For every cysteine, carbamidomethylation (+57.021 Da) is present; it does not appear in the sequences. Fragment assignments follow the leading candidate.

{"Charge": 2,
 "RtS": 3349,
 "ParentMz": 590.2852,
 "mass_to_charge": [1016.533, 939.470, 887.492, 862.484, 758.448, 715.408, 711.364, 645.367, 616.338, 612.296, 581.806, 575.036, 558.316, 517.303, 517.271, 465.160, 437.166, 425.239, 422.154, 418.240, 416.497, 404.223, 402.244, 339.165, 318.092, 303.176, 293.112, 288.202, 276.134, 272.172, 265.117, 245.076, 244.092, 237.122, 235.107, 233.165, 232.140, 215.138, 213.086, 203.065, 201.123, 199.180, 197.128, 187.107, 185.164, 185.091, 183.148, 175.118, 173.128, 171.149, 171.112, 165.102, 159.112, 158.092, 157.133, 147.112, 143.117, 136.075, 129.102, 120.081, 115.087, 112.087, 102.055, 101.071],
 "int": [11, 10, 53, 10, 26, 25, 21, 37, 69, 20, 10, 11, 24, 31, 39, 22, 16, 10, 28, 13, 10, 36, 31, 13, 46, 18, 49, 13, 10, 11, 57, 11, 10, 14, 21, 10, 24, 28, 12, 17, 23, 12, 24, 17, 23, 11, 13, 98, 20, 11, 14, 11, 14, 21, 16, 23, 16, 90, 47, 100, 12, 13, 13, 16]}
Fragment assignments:
- 112.087: immonium R-NH3
- 120.081: immonium F
- 158.092: y1-NH3
- 175.118: y1
- 203.065: b2
- 232.140: y2
- 318.092: b3
- 402.244: y4
- 437.166: a4
- 465.160: b4
- 517.271: y5
- 616.338: y6
- 715.408: y7
Peptide call: SDDFVVN(+0.98)AVGR
Match confidence: firm
Modified residues: deamidation on N7 | Elemental formula: C50H78N14O19 | Precursor mass error: -0.8 ppm | Protein: Proprotein convertase subtilisin/kexin type 5 (PC6, A0A2B4RZI7) | Protein's organism: Stylophora pistillata | Precursor neutral mass: 1178.556 Da | Order not fixed by the main ion series: S1-D2, A8-V9

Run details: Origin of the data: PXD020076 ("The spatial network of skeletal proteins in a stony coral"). Species: Stylophora pistillata. Recorded for this sample: material: skeleton (cleaned skeletal powder); treatment: BS3 cross-linking; extract: EDTA-insoluble skeletal organic matrix. The protease used was trypsin. Mass spectrometer: Q Exactive HF.